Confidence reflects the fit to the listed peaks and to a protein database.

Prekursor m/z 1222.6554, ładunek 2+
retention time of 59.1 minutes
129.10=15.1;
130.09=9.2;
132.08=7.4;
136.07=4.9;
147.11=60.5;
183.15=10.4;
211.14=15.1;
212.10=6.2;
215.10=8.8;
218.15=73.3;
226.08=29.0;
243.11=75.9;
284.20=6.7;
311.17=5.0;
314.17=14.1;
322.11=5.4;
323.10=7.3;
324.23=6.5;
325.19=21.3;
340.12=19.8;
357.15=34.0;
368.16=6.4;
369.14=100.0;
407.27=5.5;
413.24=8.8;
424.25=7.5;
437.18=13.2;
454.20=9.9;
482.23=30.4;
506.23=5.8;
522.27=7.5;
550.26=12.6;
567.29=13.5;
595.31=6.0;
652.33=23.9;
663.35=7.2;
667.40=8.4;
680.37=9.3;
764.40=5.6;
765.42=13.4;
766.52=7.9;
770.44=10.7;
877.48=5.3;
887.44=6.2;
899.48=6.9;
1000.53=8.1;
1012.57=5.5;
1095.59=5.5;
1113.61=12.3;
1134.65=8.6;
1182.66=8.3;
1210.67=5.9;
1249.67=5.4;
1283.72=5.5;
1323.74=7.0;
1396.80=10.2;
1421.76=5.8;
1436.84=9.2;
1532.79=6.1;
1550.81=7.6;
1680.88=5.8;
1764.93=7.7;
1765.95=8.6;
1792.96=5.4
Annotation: 147.11: y(1), 218.15: y(2), 369.14: y(3), 482.23: y(4), 595.31: y(5), 652.33: y(6), 765.42: y(7), 1134.65: y(10), 1249.67: y(11), 1421.76: y(13), 1550.81: y(14), 1764.93: y(16), 243.11: b(2), 357.15: b(3), 454.20: b(4), 567.29: b(5), 680.37: b(6), 1792.96: b(16), 129.10: y(1)-H2O, 130.09: y(1)-NH3, 1532.79: y(14)-H2O, 226.08: b(2)-NH3, 340.12: b(3)-NH3, 437.18: b(4)-NH3, 550.26: b(5)-NH3, 663.35: b(6)-NH3, 764.40: b(7)-NH3, 877.48: b(8)-NH3, 183.15: PI-CO internal, 211.14: PI internal, 212.10: NP internal, 284.20: LLG internal, 324.23: PII internal, 325.19: NPI internal, 667.40: PIITLE internal
Shortlist:
1) NQNPIITLETADKQLLGLIC[+47.9847]AK (confidence 90%)
Molecular formula: C105H182N28O36S | Precursor mass error: -1.2 ppm | Explained intensity: 76% | Bonds covered: 16 of 21 | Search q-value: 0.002 | Protein match: Large ribosomal subunit protein uL6 (rplF, A0A2A6EDS4) | Position in protein: 134-155 | Protein's organism: Prevotella intermedia | Precursor neutral mass: 2443.296 Da

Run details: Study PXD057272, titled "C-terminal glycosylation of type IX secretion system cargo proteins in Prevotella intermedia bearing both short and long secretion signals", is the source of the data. The sample is from Prevotella intermedia ATCC 25611 = DSM 20706. The sample: strain: ATCC 25611; medium: brain-heart infusion and tryptic soy broth with hemin, vitamin K and cysteine; time: 24 h growth. Enzymatic digestion was performed using trypsin. Acquisition instrument: Orbitrap Fusion Lumos.